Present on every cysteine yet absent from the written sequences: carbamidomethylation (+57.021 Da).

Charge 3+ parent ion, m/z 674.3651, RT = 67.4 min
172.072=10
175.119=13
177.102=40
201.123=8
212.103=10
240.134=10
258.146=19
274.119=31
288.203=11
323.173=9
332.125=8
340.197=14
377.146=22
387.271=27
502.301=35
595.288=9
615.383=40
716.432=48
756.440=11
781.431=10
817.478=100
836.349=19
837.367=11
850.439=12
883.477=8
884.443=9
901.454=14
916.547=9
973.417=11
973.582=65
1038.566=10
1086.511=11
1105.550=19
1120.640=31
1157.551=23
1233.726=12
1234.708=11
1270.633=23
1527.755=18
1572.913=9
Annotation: {"175.119": "y1", "288.203": "y2", "387.271": "y3", "502.301": "y4", "615.383": "y5", "716.432": "y6", "817.478": "y7", "916.547": "y8", "1120.640": "y10", "1233.726": "y11", "1572.913": "y14", "172.072": "b2", "901.454": "b8", "1105.550": "b10", "201.123": "int VT", "212.103": "int NP", "240.134": "int GVT-H2O", "258.146": "int GVT", "340.197": "int PNK"}
Best match: GNYNPNKLFGVTTLDVLR
Confidence: very high
Formula: C91H145N25O27
Precursor error: -0.3 ppm
Share of listed intensity explained: 54%
Bond coverage: 12 of 17
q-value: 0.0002
Source protein: Malate dehydrogenase (MDH1-1, Q5AMP4)
Protein positions: 151-168
Species: Candida albicans
Residues whose order the peaks leave open: G1-N2, Y3-N4, P5-K7, F9-G10

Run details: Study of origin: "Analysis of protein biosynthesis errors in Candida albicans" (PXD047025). Origin (species): Candida albicans. Recorded for this sample: strain: T0; genotype: wild type; material: cells; medium: YPD; time: exponential phase (OD 1.0-1.5). Digestion: trypsin. Data were collected on Q Exactive.